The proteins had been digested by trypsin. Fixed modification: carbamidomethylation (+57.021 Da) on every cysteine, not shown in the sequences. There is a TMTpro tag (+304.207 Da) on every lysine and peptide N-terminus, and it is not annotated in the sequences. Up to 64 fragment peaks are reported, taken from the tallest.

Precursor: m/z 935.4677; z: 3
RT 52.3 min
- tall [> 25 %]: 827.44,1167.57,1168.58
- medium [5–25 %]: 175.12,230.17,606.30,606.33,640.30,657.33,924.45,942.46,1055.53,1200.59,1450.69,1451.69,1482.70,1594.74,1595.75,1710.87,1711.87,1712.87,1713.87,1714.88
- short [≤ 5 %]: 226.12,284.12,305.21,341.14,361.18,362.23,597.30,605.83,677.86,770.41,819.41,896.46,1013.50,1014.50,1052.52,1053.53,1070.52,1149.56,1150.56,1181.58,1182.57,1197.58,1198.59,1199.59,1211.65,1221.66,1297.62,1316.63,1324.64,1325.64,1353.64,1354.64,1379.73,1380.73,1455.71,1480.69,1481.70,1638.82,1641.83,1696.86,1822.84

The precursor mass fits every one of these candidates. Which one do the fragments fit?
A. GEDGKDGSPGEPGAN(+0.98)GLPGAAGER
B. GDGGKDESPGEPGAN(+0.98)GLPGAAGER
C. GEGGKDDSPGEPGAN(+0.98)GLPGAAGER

A; GEDGKDGSPGEPGAN(+0.98)GLPGAAGER.

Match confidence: near certain, 99%
Marked peaks: 175.12 = y1; 226.12 = PGA internal; 284.12 = PGE internal; 305.21 = cleaved tag; 341.14 = GEPG internal; 361.18 = y3; 362.23 = b1; 605.83 = b6++; 606.30 = b3; 640.30 = y7-NH3; 657.33 = y7; 677.86 = b8++; 770.41 = y8; 819.41 = b11++; 827.44 = y9; 896.46 = b13++; 924.45 = y10-H2O; 942.46 = y10; 1013.50 = y11; 1014.50 = y11 M+1; 1070.52 = y12; 1149.56 = y13-H2O; 1150.56 = y13-H2O M+1; 1167.57 = y13; 1168.58 = y13 M+1; 1353.64 = y15; 1354.64 = y15 M+1; 1450.69 = y16; 1451.69 = y16 M+1; 1594.74 = y18